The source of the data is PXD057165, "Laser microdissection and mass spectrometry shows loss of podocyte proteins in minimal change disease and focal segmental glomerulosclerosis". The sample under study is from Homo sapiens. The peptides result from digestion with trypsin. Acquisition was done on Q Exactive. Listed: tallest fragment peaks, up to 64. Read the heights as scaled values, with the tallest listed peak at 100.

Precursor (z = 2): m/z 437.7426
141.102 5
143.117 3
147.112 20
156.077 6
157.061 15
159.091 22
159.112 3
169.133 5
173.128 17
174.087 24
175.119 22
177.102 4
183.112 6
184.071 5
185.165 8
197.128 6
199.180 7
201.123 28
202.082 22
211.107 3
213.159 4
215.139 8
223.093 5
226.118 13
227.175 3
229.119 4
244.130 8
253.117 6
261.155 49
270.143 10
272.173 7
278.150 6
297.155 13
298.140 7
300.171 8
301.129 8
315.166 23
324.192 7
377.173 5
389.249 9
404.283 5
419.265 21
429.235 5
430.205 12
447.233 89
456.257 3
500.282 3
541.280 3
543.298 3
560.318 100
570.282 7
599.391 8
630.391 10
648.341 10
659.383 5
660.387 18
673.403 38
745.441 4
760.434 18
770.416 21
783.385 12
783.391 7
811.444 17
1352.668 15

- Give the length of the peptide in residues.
  7 residues long.

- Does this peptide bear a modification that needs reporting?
  Negative.

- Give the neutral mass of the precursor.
  873.471 Da, found by subtracting 1.00728 from the m/z and multiplying the difference by 2.

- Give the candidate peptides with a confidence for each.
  {"NSLIWNK": "99%"}

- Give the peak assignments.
  147.112	y1
159.091	immonium W
173.128	int. SL-28
174.087	a2
183.112	int. SL-18
184.071	b2-18
199.180	int. LI-28
201.123	int. SL
202.082	b2
227.175	int. LI
244.130	y2-17
261.155	y2
272.173	int. IW-28
297.155	b3-18
298.140	b3-17
300.171	int. IW
301.129	int. WN
315.166	b3
430.205	y3-17
447.233	y3
500.282	int. SLIW
560.318	y4
673.403	y5
760.434	y6

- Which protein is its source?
  Exostosin-1 (EXT1, Q16394), residues 441 to 447.

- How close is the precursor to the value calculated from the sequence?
  Compared with the calculated m/z (437.7427), the error amounts to -0.2 ppm.